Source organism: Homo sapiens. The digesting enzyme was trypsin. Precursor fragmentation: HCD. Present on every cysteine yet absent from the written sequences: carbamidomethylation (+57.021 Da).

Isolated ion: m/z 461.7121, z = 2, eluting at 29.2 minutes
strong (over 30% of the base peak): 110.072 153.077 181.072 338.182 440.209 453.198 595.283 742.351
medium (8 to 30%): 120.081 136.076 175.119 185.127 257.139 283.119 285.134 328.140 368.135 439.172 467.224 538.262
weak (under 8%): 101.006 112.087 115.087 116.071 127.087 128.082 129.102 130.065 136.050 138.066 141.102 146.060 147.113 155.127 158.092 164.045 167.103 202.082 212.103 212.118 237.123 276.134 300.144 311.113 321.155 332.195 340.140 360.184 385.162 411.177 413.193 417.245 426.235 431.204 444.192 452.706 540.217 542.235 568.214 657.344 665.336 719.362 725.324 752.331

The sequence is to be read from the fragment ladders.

The 2+ precursor ion, m/z 461.7121, has neutral mass 921.410 Da.

Reading from the C-terminal end, the y series starts at water plus a proton (19.018):
y1 175.119: +156.101 = R
y2 338.182: +163.063 = Y
y3 467.224: +129.042 = E
y4 538.262: +71.038 = A
y5 595.283: +57.021 = G
y6 742.351: +147.068 = F
Last y ion to whole peptide (MH+): 180.07 = H with the terminal +43.01

b ladder (N-terminus first), start = proton (1.007):
b1 181.072: +180.065 = H with the terminal +43.01
b2 328.140: +147.068 = F
b3 385.162: +57.022 = G

Match = [Carbamyl]-HFGAEYR, mass (calc.) = 921.409 Da.

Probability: 0.99
Annotation: 175.12 y1 | 338.18 y2 | 467.22 y3 | 538.26 y4 | 595.28 y5 | 742.35 y6 | 181.07 b1 | 328.14 b2 | 385.16 b3 | 158.09 y1-NH3 | 321.16 y2-NH3 | 725.32 y6-NH3 | 153.08 a1 | 300.14 a2 | 452.71 parent-H2O++ | 453.20 parent-NH3++ | 276.13 int. FGA | 110.07 imm(H) | 112.09 imm(R-NH3) | 120.08 imm(F) | 136.08 imm(Y)